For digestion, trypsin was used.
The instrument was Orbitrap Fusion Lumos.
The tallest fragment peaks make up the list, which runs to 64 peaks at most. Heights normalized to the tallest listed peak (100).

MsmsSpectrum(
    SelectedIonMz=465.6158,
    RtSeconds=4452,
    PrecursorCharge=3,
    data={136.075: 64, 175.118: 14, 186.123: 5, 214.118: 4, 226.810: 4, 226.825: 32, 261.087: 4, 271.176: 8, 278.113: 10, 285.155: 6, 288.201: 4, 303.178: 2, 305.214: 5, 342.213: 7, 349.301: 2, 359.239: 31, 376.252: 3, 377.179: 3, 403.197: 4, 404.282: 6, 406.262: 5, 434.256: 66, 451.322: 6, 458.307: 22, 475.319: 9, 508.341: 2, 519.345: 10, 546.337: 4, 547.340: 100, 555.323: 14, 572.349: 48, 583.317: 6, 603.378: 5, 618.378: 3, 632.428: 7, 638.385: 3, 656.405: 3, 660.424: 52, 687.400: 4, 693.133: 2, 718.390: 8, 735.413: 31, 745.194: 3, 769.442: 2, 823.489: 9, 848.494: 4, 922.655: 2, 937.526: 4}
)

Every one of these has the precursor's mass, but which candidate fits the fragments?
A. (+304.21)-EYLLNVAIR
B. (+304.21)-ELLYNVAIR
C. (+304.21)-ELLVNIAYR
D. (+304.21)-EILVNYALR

Candidate B. Matched b and y ions: 8 for A, 12 for B, 6 for C and 8 for D.

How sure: 99%
Annotated peaks: {"immonium Y": 136.08, "y1": 175.12, "int(NV-CO)": 186.12, "int(NV)": 214.12, "y2-NH3": 271.18, "int(YN)": 278.11, "int(NVA)": 285.16, "y2": 288.20, "tag ion": 305.21, "y3-NH3": 342.21, "y3": 359.24, "int(YNV)": 377.18, "a1": 406.26, "b1": 434.26, "y4": 458.31, "a2": 519.35, "b2": 547.34, "y5-NH3": 555.32, "y5": 572.35, "a3": 632.43, "b3": 660.42, "y6-NH3": 718.39, "y6": 735.41, "b4": 823.49, "y7": 848.49, "b5": 937.53}